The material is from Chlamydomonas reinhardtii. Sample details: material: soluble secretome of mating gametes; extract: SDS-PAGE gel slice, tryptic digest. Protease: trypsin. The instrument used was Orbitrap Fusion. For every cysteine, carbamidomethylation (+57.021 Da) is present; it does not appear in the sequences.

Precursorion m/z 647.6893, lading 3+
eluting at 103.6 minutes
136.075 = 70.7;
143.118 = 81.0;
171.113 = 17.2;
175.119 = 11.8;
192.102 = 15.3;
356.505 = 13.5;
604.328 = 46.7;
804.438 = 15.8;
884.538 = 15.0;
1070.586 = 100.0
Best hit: AVYTVSLHGEQLNLQLR (fairly confident)
PTMs: none; Mass error: -1.0 ppm; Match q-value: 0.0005; Neutral mass: 1940.046 Da
Annotated peaks:
136.075	Imm-Y
143.118	a2
171.113	b2
175.119	y1
604.328	y10++
804.438	y14++
884.538	y7
1070.586	y9